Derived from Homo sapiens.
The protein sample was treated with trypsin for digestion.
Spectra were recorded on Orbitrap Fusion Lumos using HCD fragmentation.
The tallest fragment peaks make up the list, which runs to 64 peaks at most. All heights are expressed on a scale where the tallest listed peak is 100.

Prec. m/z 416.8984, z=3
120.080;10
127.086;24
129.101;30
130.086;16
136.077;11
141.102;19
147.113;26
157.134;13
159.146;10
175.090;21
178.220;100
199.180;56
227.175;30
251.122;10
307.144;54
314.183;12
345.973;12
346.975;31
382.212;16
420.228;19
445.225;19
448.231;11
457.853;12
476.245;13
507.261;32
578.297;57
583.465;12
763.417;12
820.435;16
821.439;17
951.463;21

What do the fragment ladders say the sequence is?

The precursor, m/z 416.8984 with charge state 3+, has neutral mass 1247.673 Da.

Start at 19.018 (water plus a proton) and follow the y series from the C-terminus:
y1 147.113: +128.095 = K
y2 307.144: +160.031 = C(+57.02)
y3 420.228: +113.084 = L/I
y4 507.261: +87.033 = S
y5 578.297: +71.036 = A
y 820.435: +242.138 = a gap (could be E + L/I, or K + N, in either order)
Going from the last y ion to the whole peptide (MH+): 428.25 = unidentified residues

These steps get as far as {428.25}{242.138}ASLC[Carbamidomethyl]K, leaving the gaps open. Read L as L or I.

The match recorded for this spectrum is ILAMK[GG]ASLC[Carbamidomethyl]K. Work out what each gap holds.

- ILAM: calculated 428.246, observed 428.25
- K[GG]: calculated 242.138, observed 242.138
Total: 1247.673 Da calculated, 1247.673 Da from the precursor.

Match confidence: high
Fragment ions:
| m/z | ion |
|---|---|
| 129.101 | y1-H2O |
| 130.086 | y1-NH3 |
| 147.113 | y1 |
| 199.180 | a2 |
| 227.175 | b2 |
| 307.144 | y2 |
| 314.183 | internal K[GG]A |
| 420.228 | y3 |
| 445.225 | internal AMK[GG] |
| 476.245 | y7++ |
| 507.261 | y4 |
| 578.297 | y5 |
| 820.435 | y6 |